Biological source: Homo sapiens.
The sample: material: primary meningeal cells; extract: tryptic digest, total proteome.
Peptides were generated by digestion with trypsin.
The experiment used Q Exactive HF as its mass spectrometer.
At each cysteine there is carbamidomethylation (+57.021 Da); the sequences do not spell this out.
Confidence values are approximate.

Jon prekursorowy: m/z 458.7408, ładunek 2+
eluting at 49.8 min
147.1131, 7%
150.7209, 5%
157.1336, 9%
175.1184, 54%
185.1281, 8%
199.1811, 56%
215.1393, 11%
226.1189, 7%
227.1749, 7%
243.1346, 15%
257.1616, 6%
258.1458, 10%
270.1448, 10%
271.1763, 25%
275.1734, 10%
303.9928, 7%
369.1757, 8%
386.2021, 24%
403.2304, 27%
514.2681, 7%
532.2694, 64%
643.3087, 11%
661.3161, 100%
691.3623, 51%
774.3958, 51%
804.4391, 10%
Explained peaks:
147.1131: y1 +K
275.1734: y2 +Q
403.2304: y3 +Q
532.2694: y4 +E
661.3161: y5 +E
185.1281: b2 +LA
257.1616: y2-H2O
258.1458: y2-NH3
386.2021: y3-NH3
514.2681: y4-H2O
643.3087: y5-H2O
157.1336: a2
Call: LAAEEQQK (0.98)
Mods: none | Chemical formula: C38H65N11O15 | Monoisotopic mass: 915.4662 Da | Precursor error: +1.0 ppm | Explained intensity: 47% | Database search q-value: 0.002 | Precursor neutral mass: 915.467 Da | Order not shown by the fragments: L1-A2